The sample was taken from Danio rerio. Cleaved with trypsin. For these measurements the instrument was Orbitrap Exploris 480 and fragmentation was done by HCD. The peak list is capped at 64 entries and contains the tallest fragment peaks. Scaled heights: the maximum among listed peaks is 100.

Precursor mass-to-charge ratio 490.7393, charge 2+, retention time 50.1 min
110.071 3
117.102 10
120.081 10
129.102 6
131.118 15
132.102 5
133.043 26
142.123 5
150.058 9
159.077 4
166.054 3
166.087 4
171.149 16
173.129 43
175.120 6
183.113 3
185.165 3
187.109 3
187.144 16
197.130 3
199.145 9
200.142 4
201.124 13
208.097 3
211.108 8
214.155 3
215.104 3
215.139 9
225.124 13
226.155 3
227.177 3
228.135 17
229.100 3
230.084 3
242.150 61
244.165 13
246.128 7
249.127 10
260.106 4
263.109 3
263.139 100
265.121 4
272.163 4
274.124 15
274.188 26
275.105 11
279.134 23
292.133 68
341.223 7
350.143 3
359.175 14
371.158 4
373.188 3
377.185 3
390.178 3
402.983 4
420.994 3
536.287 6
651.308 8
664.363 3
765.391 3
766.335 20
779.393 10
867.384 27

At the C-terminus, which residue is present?
Arginine (R).

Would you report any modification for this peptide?
Nope.

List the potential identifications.
  ITDDFDVR [0.99]

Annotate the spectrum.
120.081 = F immonium, 175.120 = y1, 187.144 = a2, 197.130 = b2-H2O, 215.139 = b2, 274.188 = y2, 536.287 = y4, 651.308 = y5, 766.335 = y6, 867.384 = y7